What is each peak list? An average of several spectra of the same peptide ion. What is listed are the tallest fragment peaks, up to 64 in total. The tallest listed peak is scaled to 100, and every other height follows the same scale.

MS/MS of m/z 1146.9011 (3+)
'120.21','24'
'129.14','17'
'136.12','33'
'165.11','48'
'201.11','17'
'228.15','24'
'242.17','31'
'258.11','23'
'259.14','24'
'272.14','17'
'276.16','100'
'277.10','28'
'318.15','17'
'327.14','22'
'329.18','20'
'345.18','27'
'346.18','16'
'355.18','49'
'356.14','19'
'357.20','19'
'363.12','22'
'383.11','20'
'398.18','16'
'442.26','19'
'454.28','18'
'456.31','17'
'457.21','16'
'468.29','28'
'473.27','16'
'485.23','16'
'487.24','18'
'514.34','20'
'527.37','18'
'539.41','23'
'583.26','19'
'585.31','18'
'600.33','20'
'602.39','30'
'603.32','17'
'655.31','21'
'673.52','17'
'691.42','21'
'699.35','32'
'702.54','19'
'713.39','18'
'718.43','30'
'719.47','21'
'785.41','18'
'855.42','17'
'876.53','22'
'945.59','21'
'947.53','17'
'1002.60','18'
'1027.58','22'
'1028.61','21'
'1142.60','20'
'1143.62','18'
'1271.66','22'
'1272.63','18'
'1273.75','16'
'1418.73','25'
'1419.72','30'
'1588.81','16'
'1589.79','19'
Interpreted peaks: 355.18 -> y3 +HAK, 468.29 -> y4 +I, 539.41 -> y5 +A, 699.35 -> y6 +C(cam), 1027.58 -> y9 +TNL, 514.34 -> y9^2, 1142.60 -> y10 +D, 1271.66 -> y11 +E, 1418.73 -> y12 +F, 1588.81 -> y14 +GL, 276.16 -> b2 +FQ, 363.12 -> b3 +S, 691.42 -> b7, 876.53 -> b17^2, 129.14 -> y1-H2O, 201.11 -> y2-NH3, 258.11 -> b2-H2O, 259.14 -> b2-NH3, 345.18 -> b3-H2O, 602.39 -> b6-H2O, 945.59 -> b19-H2O^2, 136.12 -> imm. Y, 1143.62 -> y10 isotope, 1272.63 -> y11 isotope, 1589.79 -> y14 isotope
Suggested sequence: FQSSAVAALQ(deam)EAAEAYLVGLFEDTNLC(cam)AIHAK (60%); alternatively FQSSAVAALQEAAEAYLVGLFEDTN(deam)LC(cam)AIHAK (30%)
From protein: Histone H3.2 (H3C2, P69246)
Taxon: Zea mays

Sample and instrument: The sample was obtained from Zea mays. Fragmented by HCD. Fragments were measured at unit resolution, so match them within 0.5 m/z.